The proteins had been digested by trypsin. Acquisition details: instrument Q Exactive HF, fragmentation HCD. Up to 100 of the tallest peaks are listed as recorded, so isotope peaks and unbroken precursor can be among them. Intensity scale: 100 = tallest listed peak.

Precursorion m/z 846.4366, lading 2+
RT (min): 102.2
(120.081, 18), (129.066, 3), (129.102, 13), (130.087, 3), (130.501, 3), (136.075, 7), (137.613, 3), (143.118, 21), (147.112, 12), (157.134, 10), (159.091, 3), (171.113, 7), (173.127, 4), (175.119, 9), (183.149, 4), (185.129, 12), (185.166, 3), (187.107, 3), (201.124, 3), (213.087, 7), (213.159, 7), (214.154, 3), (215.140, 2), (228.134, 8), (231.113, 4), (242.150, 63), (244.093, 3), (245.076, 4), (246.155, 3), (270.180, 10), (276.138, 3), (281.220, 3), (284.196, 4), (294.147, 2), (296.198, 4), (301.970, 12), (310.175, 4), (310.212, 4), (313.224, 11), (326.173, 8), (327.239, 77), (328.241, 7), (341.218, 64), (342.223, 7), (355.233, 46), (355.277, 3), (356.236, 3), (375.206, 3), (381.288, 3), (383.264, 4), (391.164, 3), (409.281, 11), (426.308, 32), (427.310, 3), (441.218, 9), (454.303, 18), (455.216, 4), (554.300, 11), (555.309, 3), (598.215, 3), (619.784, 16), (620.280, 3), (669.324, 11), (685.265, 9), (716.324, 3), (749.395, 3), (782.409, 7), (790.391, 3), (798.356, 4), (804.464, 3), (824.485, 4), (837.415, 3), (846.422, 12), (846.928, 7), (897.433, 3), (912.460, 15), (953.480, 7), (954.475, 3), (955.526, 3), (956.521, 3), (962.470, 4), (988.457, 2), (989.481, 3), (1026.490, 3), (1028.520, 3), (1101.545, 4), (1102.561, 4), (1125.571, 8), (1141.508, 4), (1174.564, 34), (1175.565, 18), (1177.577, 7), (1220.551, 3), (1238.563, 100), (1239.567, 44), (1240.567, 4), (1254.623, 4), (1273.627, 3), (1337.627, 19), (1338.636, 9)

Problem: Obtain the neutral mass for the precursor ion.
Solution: 1690.859 Da, where the mass equals 2 times (m/z − 1.00728).

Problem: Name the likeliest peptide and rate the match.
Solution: LAGIVPDEDLDIFM[+15.9949]K
Match probability: 90%

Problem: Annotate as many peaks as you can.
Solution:
immonium F: 120.081
int AG: 129.066
y1-H2O+: 129.102
y1-NH3+: 130.087
int GI-CO: 143.118
y1+: 147.112
a2+: 157.134
int GI: 171.113
b2+: 185.129
int IV-CO: 185.166
int PD: 213.087
int IV: 213.159
a3+: 214.154
b3+: 242.150
int DE: 245.076
int GIV: 270.180
y2-H2O+: 276.138
y2+: 294.147
int IVP: 310.212
a4+: 327.239
a4+ M+1: 328.241
int AGIV: 341.218
int AGIV M+1: 342.223
b4+: 355.233
b4+ M+1: 356.236
a5+: 426.308
a5+ M+1: 427.310
y3+: 441.218
b5+: 454.303
y4+: 554.300
y10++: 619.784
y10++ M+1: 620.280
y5+: 669.324
int PDEDLD: 685.265
y6+: 782.409
precursor-H2O++: 837.415
y7+: 897.433
y8+: 1026.490
y9+: 1141.508
y10-CH4SO+: 1174.564
y10-CH4SO+ M+1: 1175.565
y10-H2O+: 1220.551
y10+: 1238.563
y10+ M+1: 1239.567
y10+ M+2: 1240.567
y11-CH4SO+: 1273.627
y11+: 1337.627
y11+ M+1: 1338.636
Another precursor seems to contribute: LPDLENVYGGFIAER, 2+, precursor 846.93. Ions: y1+ 175.119, b3+ 326.173, y7+ 749.395, y8+ 912.460, y10+ 1125.571